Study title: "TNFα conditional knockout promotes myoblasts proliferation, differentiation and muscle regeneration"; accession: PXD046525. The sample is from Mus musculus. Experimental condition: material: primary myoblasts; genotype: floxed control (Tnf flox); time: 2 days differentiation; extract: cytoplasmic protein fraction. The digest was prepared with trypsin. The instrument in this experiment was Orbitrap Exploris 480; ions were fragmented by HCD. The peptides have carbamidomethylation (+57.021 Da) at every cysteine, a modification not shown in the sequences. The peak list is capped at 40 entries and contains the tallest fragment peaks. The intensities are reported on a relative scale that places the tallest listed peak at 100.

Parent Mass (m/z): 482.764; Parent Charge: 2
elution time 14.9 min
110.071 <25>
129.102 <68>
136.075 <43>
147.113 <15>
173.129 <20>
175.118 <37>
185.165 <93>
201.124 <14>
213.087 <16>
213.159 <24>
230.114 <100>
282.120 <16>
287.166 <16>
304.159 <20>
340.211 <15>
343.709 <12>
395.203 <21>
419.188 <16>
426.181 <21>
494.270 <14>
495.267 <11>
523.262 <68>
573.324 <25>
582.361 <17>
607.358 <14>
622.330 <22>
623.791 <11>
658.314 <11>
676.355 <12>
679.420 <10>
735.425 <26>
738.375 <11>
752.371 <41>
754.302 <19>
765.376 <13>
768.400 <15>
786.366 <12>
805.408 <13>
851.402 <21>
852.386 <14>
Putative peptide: IVSGHLQPN
Chance of being right: 0.95
Mods: none | Elemental formula: C42H69N13O13 | Monoisotopic mass: 963.5138 Da | Explained intensity: 39% | Cleavages seen: 4 of 8 | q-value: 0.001 | Protein: Nuclear pore complex protein Nup93 (Nup93, Q8BJ71) | Location: 196-204 | Taxon: Mus musculus | Precursor neutral mass: 963.513 Da | Order not shown by the fragments: I1-V2, S3-H5, P8-N9
Ions assigned:
110.071 → Imm-H
185.165 → a2
213.087 → y2-NH3
213.159 → b2
230.114 → y2
282.120 → int(SGH)
395.203 → int(SGHL)
494.270 → b5
607.358 → b6
735.425 → b7
752.371 → y7